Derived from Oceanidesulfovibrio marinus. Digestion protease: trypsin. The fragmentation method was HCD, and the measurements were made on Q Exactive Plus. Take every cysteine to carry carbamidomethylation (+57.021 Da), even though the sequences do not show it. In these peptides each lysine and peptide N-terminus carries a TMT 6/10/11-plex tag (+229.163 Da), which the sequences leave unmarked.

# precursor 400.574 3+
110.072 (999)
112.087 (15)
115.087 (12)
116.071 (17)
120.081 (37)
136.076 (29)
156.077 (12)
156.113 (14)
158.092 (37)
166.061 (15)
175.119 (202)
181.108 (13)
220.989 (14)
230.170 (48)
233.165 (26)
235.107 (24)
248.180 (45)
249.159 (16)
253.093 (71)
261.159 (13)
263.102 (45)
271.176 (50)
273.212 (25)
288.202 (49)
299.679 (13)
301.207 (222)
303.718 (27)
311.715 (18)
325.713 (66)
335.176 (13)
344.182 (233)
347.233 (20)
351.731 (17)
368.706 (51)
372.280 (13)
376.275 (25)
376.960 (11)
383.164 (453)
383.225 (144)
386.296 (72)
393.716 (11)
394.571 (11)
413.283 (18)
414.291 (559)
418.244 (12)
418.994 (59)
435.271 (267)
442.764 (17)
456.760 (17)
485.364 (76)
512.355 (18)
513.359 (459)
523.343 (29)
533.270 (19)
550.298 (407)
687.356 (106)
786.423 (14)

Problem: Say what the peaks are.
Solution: imm. H (110.072) | imm. R-NH3 (112.087) | imm. F (120.081) | y1-NH3 (158.092) | y1 (175.119) | whole tag (230.170) | internal FI-CO (233.165) | internal DF-CO (235.107) | internal HD (253.093) | internal FI (261.159) | internal DF (263.102) | y2-NH3 (271.176) | a1 (273.212) | y2 (288.202) | b1 (301.207) | b4²⁺ (325.713) | y5-H2O²⁺ (335.176) | y5²⁺ (344.182) | b5²⁺ (383.225) | a2 (386.296) | y6²⁺ (393.716) | parent-H2O³⁺ (394.571) | b2 (414.291) | y3-NH3 (418.244) | y3 (435.271) | b6²⁺ (456.760) | a3 (485.364) | b3 (513.359) | y4-NH3 (533.270) | y4 (550.298) | y5 (687.356) | y6 (786.423)

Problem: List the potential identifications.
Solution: ALVHDFIR (99%)

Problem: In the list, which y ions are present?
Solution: y1, y2, y3, y4, y5 and y6.

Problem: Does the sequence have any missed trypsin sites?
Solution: No missed sites.

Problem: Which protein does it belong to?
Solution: TetR/AcrR family transcriptional regulator (DQK91_06220, A0A6P1ZM42), residues 102 to 109.